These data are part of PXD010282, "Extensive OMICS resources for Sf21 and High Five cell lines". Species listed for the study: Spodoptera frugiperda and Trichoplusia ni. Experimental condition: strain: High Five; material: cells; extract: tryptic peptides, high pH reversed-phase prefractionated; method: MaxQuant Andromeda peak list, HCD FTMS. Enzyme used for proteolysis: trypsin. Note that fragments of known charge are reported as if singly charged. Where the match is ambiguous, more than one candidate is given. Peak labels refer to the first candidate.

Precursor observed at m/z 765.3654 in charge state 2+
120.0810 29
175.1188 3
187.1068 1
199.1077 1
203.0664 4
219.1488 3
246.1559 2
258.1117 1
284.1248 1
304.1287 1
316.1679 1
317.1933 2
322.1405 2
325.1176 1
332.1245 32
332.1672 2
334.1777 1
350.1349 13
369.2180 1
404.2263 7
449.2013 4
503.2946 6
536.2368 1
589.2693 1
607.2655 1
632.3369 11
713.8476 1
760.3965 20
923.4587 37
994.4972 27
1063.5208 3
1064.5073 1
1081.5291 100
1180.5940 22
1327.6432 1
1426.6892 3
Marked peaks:
175.1188 y1 +R
246.1559 y2 +A
317.1933 y3 +A
404.2263 y4 +S
503.2946 y5 +V
632.3369 y6 +E
760.3965 y7 +Q
923.4587 y8 +Y
994.4972 y9 +A
1081.5291 y10 +S
1180.5940 y11 +V
203.0664 b2 +DS
350.1349 b3 +F
449.2013 b4 +V
536.2368 b5 +S
1063.5208 y10-H2O
1064.5073 y10-NH3
332.1245 b3-H2O
322.1405 a3
187.1068 internal-VS
316.1679 internal-SFV-H2O
334.1777 internal-SFV
120.0810 imm. F
Peptide matches:
- DSFVSAYQEVSAAR 99%
Modifications: none | Formula: C66H100N18O24 | Theoretical neutral mass: 1528.7158 Da | Precursor mass error: +0.3 ppm | Matched intensity: 94% | Source protein: Protein diaphanous isoform X1 (LOC113502281, A0A7E5WFW2) | Location: 1000-1013 | Protein's organism: Trichoplusia ni | Measured neutral mass: 1528.716 Da